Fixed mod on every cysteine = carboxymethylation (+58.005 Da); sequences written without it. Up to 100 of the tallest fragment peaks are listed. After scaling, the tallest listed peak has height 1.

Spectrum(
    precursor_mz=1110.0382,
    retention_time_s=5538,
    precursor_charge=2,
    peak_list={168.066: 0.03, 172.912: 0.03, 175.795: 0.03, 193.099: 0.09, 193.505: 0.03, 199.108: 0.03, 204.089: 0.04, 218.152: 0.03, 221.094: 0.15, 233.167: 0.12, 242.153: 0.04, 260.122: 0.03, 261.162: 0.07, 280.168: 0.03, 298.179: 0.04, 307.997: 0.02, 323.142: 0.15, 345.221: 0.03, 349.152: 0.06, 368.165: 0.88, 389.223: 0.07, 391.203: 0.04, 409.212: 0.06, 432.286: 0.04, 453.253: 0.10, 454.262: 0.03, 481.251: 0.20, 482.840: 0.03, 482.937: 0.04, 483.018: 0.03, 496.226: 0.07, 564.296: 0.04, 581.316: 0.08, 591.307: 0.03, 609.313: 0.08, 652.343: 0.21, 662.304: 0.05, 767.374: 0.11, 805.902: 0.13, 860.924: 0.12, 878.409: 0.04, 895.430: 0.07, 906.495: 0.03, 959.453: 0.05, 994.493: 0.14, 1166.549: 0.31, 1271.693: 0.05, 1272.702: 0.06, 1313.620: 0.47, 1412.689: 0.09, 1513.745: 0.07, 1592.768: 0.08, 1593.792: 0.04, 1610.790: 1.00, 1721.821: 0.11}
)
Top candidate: GYFIQPTVFGDVQDGM[+31.9898]TIAK, 90%
Formula: C100H151N23O32S | Calculated mass: 2218.0616 Da | Intensity explained: 83% | Bonds covered: 14 of 19 | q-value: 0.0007 | Neutral mass: 2218.062 Da | Residues the ladder does not order: G1-Y2, G10-D11, G15-M16, T17-I18, A19-K20
Fragment ions: a2 (193.10); internal-PT (199.11); y2 (218.15); b2 (221.09); internal-FI-CO (233.17); internal-IQ (242.15); internal-FI (261.16); internal-PTV-H2O (280.17); internal-PTV (298.18); b3 (368.17); internal-FIQ (389.22); y4 (432.29); a4 (453.25); b4 (481.25); a5 (581.32); b5-H2O (591.31); b5 (609.31); y6 (652.34); y7 (767.37); y15 2+ (805.90); y16-H2O 2+ (860.92); y8-NH3 (878.41); y8 (895.43); b8 (906.50); y9 (994.49); y11 (1166.55); y12 (1313.62); y13 (1412.69); y14 (1513.75); y15-H2O (1592.77); y15 (1610.79); y16-NH3 (1721.82)

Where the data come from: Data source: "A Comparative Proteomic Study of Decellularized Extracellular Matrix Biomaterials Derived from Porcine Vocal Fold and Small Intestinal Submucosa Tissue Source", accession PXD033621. The sample was prepared from Sus scrofa. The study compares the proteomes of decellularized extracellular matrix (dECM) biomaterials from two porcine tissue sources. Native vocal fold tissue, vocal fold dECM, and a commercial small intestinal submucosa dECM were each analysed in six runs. Conditions of this sample: material: small intestinal submucosa; treatment: decellularized (commercial). enzyme=trypsin. The peptides were measured on Orbitrap Fusion.